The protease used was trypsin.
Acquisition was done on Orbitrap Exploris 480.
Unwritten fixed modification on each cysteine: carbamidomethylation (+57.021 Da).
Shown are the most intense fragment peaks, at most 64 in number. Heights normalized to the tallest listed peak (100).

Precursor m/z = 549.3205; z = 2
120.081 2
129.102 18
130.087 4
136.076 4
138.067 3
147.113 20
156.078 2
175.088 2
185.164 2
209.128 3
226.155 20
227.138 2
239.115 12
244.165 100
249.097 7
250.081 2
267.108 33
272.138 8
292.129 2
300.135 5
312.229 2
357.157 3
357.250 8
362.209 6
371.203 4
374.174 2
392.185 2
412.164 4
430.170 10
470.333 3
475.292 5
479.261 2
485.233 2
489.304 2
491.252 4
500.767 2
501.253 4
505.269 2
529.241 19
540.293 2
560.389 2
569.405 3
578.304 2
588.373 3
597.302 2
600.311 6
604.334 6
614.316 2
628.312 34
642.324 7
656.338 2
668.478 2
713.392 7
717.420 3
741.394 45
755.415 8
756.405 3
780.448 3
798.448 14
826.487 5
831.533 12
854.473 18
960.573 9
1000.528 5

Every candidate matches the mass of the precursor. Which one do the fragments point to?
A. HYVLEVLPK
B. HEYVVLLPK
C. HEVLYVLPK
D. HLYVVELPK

Best fit: B
Matched b and y ions stand at 8 for A, 15 for B, 11 for C and 7 for D.

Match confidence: 99%
Fragment matches: 129.102 (y1-H2O), 130.087 (y1-NH3), 136.076 (immonium Y), 147.113 (y1), 226.155 (y2-H2O), 227.138 (y2-NH3), 239.115 (a2), 244.165 (y2), 249.097 (b2-H2O), 267.108 (b2), 312.229 (internal VVL), 357.250 (y3), 362.209 (internal YVV), 371.203 (b6^2), 374.174 (internal EYV-H2O), 392.185 (internal EYV), 412.164 (b3-H2O), 430.170 (b3), 470.333 (y4), 475.292 (internal YVVL), 491.252 (internal EYVV), 529.241 (b4), 569.405 (y5), 600.311 (a5), 628.312 (b5), 668.478 (y6), 741.394 (b6), 826.487 (a7), 831.533 (y7), 854.473 (b7), 960.573 (y8)